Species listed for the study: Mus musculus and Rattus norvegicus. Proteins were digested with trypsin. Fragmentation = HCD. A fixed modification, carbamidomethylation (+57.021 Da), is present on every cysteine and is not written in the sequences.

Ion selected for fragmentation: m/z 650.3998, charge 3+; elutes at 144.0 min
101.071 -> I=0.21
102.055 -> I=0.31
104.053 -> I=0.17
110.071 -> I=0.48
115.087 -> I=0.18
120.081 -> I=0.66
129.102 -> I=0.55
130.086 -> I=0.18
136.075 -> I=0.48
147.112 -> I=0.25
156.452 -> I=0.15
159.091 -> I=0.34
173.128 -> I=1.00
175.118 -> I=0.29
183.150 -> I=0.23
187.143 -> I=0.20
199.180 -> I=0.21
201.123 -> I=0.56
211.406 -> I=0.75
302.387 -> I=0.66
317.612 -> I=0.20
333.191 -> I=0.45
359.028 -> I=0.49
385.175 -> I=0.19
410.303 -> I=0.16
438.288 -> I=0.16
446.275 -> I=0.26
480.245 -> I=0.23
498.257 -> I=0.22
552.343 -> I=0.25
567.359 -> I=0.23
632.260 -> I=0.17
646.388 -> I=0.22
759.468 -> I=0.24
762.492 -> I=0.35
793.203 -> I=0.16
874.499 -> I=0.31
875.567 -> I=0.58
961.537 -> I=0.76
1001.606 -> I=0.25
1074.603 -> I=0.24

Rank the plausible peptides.
NPLKVPLLLSDLSLLWK (confidence 0.99)

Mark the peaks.
129.102 is y1-H2O+, 130.086 is y1-NH3+, 147.112 is y1+, 159.091 is immonium W, 333.191 is y2+, 438.288 is b8++, 446.275 is y3+, 552.343 is b5+, 646.388 is y5+, 759.468 is y6+, 762.492 is b7+, 874.499 is y7+, 875.567 is b8+, 961.537 is y8+, 1074.603 is y9+

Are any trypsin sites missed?
It contains 1, located after K4.

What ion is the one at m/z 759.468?
m/z 759.468 is assigned as y6+, that is, the last 6 residues (LSLLWK), charge 1+.